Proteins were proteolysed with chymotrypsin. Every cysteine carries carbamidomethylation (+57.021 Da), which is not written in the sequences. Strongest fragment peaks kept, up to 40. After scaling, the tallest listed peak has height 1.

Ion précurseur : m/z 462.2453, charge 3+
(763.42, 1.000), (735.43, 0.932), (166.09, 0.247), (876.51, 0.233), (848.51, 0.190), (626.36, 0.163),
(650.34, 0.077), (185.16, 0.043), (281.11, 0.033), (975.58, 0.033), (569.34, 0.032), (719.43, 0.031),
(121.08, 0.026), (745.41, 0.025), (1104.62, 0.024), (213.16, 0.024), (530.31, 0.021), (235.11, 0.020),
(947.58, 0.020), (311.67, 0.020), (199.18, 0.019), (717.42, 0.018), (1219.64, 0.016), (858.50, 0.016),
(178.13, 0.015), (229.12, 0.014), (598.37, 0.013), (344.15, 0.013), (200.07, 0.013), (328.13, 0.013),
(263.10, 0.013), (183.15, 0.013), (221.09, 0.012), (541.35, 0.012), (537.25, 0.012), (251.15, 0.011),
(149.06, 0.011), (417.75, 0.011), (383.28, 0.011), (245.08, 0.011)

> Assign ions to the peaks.
y1 (166.09), int(LV-CO) (185.16), a2 (199.18), int(LV) (213.16), int(VE) (229.12), int(ED) (245.08), int(HL) (251.15), y2-H2O (263.10), y2 (281.11), int(VED) (344.15), b3 (383.28), a5 (541.35), b5 (569.34), a6 (598.37), b6 (626.36), a7 (735.43), b7-H2O (745.41), b7 (763.42), a8 (848.51), b8-H2O (858.50), b8 (876.51), a9 (947.58), b9 (975.58), b10 (1104.62), b11 (1219.64)

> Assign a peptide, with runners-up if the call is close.
#1 LLRGEGHLVEDF	99%

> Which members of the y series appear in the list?
y1 and y2.

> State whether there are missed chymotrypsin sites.
3, namely after L1, L2 and L8.

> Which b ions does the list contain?
b3, b5, b6, b7, b8, b9, b10 and b11.